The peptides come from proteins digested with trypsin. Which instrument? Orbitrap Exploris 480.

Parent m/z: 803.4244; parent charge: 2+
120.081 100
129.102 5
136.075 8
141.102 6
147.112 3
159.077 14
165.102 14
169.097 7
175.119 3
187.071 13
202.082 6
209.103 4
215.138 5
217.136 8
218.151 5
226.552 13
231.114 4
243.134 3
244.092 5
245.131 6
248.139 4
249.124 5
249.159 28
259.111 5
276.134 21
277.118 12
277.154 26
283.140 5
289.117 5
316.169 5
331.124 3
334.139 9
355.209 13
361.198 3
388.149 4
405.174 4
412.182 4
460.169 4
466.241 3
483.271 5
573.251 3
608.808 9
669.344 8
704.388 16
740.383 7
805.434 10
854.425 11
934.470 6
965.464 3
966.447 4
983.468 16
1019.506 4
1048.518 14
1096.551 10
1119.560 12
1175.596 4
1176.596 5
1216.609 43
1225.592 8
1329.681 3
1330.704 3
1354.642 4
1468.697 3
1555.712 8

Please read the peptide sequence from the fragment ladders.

The precursor at m/z 803.4244 with charge 2+ has a neutral mass of 1604.834 Da.

In the y series, reading runs from the C-terminus and begins at water plus a proton (19.018):
y1 175.119: +156.101 = R
y2 361.198: +186.079 = W
y 704.388: +343.190 = residues left unassigned
y 805.434: +101.046 = T
y 934.470: +129.036 = E
y 1048.518: +114.048 = N
y 1119.560: +71.042 = A
y 1216.609: +97.049 = P
y 1329.681: +113.072 = L/I
Mass difference, last y ion to MH+: 276.16 = maybe L/I + Y; order not shown

Result: <276.16>LPANET<343.190>WR, incomplete where a mass is shown. L is written for L/I.

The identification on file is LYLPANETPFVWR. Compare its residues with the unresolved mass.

276.16 Da is LY, whose residues add up to 276.147.
343.190 Da is PFV, whose residues add up to 343.190.
Peptide mass: 1604.835 Da (calculated).

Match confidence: 99%
Fragment assignments:
- imm F, 120.081
- y10, 1216.609
- a2, 249.159
- b2, 277.154
- y5, 704.388
- y8, 1048.518
- y9, 1119.560
- y6, 805.434
- y10 2+, 608.808
- imm Y, 136.075
- internal PA, 169.097
- internal PA-CO, 141.102
- y7, 934.470
- internal PAN, 283.140
- internal NE, 244.092
- internal PANE, 412.182
- y2, 361.198
- y1, 175.119
- y11, 1329.681